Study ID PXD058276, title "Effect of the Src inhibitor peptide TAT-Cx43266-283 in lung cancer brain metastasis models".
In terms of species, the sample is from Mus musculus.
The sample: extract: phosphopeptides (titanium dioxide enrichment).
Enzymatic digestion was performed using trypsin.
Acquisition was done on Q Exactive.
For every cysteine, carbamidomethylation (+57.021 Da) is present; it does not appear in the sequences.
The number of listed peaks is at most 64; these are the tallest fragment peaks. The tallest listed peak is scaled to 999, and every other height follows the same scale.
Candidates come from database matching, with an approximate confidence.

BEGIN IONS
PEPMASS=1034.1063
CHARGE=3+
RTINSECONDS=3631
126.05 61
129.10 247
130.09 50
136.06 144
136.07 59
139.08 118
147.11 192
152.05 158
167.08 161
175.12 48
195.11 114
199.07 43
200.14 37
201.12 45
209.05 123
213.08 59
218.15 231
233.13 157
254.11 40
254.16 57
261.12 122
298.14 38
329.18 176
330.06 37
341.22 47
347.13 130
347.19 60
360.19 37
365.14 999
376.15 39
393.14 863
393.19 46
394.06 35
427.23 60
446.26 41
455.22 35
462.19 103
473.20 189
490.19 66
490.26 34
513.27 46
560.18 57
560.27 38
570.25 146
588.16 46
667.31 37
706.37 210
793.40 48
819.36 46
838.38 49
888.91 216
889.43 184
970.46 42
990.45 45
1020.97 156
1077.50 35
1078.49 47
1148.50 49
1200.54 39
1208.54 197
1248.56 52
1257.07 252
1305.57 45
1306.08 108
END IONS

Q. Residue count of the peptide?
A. Its length is 27 residues.

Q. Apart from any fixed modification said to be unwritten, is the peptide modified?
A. Yes, it carries cyclisation to pyroglutamate on the N-terminus and phosphorylation on S3.

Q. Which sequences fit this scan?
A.
#1 [-17.0265]-QDS[+79.9663]PPPPYDTYPRPPSMSCASPYVEAK (99%)

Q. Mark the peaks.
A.
m/z 147.11: y1 +K
m/z 218.15: y2 +A
m/z 347.19: y3 +E
m/z 446.26: y4 +V
m/z 706.37: y6 +PY
m/z 793.40: y7 +S
m/z 888.91: y16++
m/z 970.46: y17++ +Y
m/z 1020.97: y18++ +T
m/z 1078.49: y19++ +D
m/z 1208.54: y21++ +PY
m/z 1257.07: y22++ +P
m/z 394.06: b3 +[-17.0265]-QDS[+79.9663]
m/z 588.16: b5 +PP
m/z 129.10: y1-H2O
m/z 130.09: y1-NH3
m/z 200.14: y2-H2O
m/z 201.12: y2-NH3
m/z 329.18: y3-H2O
m/z 1248.56: y22-NH3++
m/z 209.05: b2-H2O
m/z 393.14: b4-H3PO4
m/z 490.19: b5-H3PO4
m/z 199.07: a2
m/z 195.11: int(PP)
m/z 233.13: int(PY-CO)
m/z 254.16: int(PR)
m/z 261.12: int(PY)
m/z 360.19: int(PYV)
m/z 376.15: int(PYD)
m/z 455.22: int(PPPY)
m/z 473.20: int(PPYD)
m/z 560.27: int(PYVEA)
m/z 570.25: int(PPPYD)
m/z 136.07: imm(Y)

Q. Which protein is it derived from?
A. Connector enhancer of kinase suppressor of ras 2 (Cnksr2, Q80YA9), residues 700 to 726.

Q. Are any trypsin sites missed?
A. No, none.

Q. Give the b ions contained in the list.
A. b3 and b5.